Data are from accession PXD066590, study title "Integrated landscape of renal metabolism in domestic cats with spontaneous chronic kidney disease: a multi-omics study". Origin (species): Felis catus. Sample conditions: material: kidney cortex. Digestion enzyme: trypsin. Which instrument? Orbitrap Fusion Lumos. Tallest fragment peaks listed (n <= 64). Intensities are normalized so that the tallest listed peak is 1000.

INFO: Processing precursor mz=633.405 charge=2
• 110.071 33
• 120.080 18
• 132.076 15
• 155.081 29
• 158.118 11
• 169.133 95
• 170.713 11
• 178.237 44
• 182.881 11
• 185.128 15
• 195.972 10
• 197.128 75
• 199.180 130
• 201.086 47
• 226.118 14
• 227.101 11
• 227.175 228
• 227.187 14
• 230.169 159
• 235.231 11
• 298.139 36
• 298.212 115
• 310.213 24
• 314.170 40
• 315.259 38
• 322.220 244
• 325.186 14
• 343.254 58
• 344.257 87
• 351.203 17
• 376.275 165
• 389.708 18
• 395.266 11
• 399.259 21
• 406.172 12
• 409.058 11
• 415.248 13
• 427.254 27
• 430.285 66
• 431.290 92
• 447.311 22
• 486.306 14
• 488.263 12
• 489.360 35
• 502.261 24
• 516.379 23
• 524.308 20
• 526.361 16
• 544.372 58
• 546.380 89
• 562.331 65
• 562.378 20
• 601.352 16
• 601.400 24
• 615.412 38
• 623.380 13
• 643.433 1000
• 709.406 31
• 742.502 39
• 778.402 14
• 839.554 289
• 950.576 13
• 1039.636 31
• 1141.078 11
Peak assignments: y1 (376.275), y2 (489.360), y3 (546.380), y4 (643.433), y5 (742.502), y6 (839.554), y8 (1039.636), b2 (227.175), b3 (298.212), b4 (427.254), b5 (524.308), b6 (623.380), a2 (199.180), a4 (399.259), internal-PG (155.081), internal-PV-CO (169.133), internal-LA (185.128), internal-PV (197.128), internal-AE (201.086), internal-EP (227.101), internal-AEP (298.139), internal-LAE (314.170), internal-PVPG (351.203), intact tag (230.169)
Possible sequences: {"LLAEPVPGIK(tmt)": "firm, 99%"}
Mods: a TMT 6/10/11-plex tag on K10
Chemical formula: C57[13C]4H105N12[15N]O15
Theoretical neutral mass: 1264.7958 Da
Bonds covered: 8 of 9
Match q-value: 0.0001
Source protein: Ubiquitin conjugating enzyme E2 N (UBE2N, A0ABI7ZMK5)
Order not fixed by the main ion series: none